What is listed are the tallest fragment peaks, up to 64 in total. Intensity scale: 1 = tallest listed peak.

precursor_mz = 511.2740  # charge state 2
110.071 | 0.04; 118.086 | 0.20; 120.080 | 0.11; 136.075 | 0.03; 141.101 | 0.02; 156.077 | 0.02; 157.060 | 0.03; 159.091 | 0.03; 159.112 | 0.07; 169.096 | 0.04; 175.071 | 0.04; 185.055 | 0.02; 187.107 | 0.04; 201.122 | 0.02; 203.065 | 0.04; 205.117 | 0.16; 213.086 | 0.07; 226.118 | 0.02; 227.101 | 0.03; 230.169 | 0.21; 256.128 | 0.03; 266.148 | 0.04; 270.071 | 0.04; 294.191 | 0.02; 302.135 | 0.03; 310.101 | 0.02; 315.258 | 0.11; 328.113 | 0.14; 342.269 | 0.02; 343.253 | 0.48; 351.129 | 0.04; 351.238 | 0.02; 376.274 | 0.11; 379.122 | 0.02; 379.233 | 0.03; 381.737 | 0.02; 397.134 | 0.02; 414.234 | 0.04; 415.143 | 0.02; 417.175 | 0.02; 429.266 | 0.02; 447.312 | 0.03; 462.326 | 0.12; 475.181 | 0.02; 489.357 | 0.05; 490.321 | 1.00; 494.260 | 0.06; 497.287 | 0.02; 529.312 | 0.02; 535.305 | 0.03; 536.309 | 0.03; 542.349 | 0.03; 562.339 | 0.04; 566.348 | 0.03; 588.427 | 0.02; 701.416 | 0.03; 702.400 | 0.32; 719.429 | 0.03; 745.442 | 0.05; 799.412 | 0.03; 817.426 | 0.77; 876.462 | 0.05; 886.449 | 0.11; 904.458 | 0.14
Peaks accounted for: 118.086 -> y(1) +V, 205.117 -> y(2) +S, 343.253 -> b(1) +(+229.16)-L, 490.321 -> b(2) +F, 702.400 -> b(4) +PD, 817.426 -> b(5) +D, 904.458 -> b(6) +S, 187.107 -> y(2)-18, 302.135 -> y(3)-18, 799.412 -> b(5)-18, 886.449 -> b(6)-18, 315.258 -> a(1), 462.326 -> a(2), 876.462 -> a(6), 175.071 -> internal DS-28, 185.055 -> internal DS-18, 203.065 -> internal DS, 213.086 -> internal PD, 328.113 -> internal PDD, 415.143 -> internal PDDS, 475.181 -> internal FPDD, 120.080 -> Imm-F, 230.169 -> intact tag
Sequence: (+229.16)-LFPDDSV
Assignment confidence: 95%
Modified residues: a TMT 6/10/11-plex tag on the N-terminus
Elemental formula: C44[13C]4H73N8[15N]O15
Calculated mass: 1020.5331 Da
Precursor mass error: +0.4 ppm
Matched intensity: 76%
Cleavages seen: 5 of 6
Organism: Felis catus
Precursor neutral mass: 1020.533 Da

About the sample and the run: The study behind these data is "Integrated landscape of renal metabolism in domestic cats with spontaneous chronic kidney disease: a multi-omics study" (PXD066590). The analysed material came from Felis catus. The sample: material: kidney cortex. The protease used was trypsin. Instrument used: Orbitrap Fusion Lumos.